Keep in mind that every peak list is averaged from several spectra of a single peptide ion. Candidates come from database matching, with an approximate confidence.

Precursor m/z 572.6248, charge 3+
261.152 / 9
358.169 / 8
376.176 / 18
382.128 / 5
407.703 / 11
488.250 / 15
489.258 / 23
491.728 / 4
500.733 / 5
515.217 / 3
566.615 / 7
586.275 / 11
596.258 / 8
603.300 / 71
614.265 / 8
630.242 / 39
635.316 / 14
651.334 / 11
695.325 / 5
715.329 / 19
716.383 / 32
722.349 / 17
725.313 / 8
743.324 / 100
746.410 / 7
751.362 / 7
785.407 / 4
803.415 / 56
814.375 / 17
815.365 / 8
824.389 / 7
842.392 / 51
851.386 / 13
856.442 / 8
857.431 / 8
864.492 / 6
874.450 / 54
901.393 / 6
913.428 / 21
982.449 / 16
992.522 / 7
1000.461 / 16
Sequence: FTHEDLVASLNLN(+0.98)NK - likely, 80%; FTHEDLVASLNLNN(+0.98)K - unlikely, 15%
Same sequence; the site is what is uncertain.
Matched peaks, taking the likeliest candidate:
261.152 / 9 (y2)
358.169 / 8 (y3-H2O)
376.176 / 18 (y3)
382.128 / 5 (HED internal)
407.703 / 11 (n/a)
488.250 / 15 (n/a)
489.258 / 23 (y4)
491.728 / 4 (b9-H2O^2+)
500.733 / 5 (b9^2+)
515.217 / 3 (b4)
566.615 / 7 (precursor-H2O^3+)
586.275 / 11 (y5-NH3)
596.258 / 8 (n/a)
603.300 / 71 (y5)
614.265 / 8 (n/a)
630.242 / 39 (b5)
635.316 / 14 (n/a)
651.334 / 11 (n/a)
695.325 / 5 (n/a)
715.329 / 19 (a6)
716.383 / 32 (y6)
722.349 / 17 (n/a)
725.313 / 8 (b6-H2O)
743.324 / 100 (b6)
746.410 / 7 (n/a)
751.362 / 7 (n/a)
785.407 / 4 (y7-H2O)
803.415 / 56 (y7)
814.375 / 17 (n/a)
815.365 / 8 (n/a)
824.389 / 7 (b7-H2O)
842.392 / 51 (b7)
851.386 / 13 (n/a)
856.442 / 8 (y8-H2O)
857.431 / 8 (y8-NH3)
864.492 / 6 (n/a)
874.450 / 54 (y8)
901.393 / 6 (n/a)
913.428 / 21 (b8)
982.449 / 16 (b9-H2O)
992.522 / 7 (n/a)
1000.461 / 16 (b9)

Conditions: Material from Zea mays was analysed. The data were collected using CID fragmentation.